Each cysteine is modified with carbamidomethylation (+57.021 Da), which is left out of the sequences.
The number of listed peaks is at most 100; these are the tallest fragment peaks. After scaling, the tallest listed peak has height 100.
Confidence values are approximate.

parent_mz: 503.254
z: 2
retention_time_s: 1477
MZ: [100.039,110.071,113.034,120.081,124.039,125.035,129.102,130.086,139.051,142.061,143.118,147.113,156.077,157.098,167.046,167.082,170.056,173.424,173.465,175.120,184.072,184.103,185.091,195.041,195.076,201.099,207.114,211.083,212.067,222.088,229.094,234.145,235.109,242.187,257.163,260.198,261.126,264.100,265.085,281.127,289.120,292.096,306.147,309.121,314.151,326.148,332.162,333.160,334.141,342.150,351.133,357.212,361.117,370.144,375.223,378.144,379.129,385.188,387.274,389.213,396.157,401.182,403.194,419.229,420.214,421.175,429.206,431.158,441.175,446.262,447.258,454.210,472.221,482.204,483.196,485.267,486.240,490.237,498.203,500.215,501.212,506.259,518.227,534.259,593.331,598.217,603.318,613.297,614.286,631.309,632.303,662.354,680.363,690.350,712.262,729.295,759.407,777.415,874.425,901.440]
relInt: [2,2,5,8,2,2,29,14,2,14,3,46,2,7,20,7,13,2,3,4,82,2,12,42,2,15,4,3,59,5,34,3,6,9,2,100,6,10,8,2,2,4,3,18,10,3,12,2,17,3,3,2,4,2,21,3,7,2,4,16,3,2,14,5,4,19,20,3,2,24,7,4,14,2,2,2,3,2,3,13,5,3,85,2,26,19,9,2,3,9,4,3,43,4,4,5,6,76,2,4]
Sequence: NNPSFADIK (0.99)
Elemental formula: C44H68N12O15; Monoisotopic mass: 1004.4927 Da; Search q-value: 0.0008; Taxon: Fusobacterium nucleatum; Order taken from the database: none
Ions assigned: immonium F = 120.08, y1-H2O = 129.10, y1-NH3 = 130.09, y1 = 147.11, internal PS-CO = 157.10, internal PS-H2O = 167.08, internal PS = 185.09, a2 = 201.10, internal SF-CO = 207.11, b2-H2O = 211.08, b2-NH3 = 212.07, b2 = 229.09, internal SF = 235.11, y2-H2O = 242.19, y2 = 260.20, internal SFA = 306.15, b3-NH3 = 309.12, internal PSF-H2O = 314.15, b3 = 326.15, internal PSF = 332.16, internal FAD = 334.14, y3-H2O = 357.21, y3 = 375.22, y7++ = 389.21, b4-NH3 = 396.16, internal SFAD = 421.18, y4 = 446.26, internal PSFAD = 518.23, y5 = 593.33, internal PSFADI = 631.31, y6-H2O = 662.35, y6 = 680.36, y7-H2O = 759.41, y7 = 777.42, y8-NH3 = 874.43

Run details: Species sampled: Fusobacterium nucleatum subsp. nucleatum ATCC 23726. Conditions of this sample: strain: ATCC 23726. The protein sample was treated with trypsin for digestion. Instrument: Orbitrap Fusion, HCD.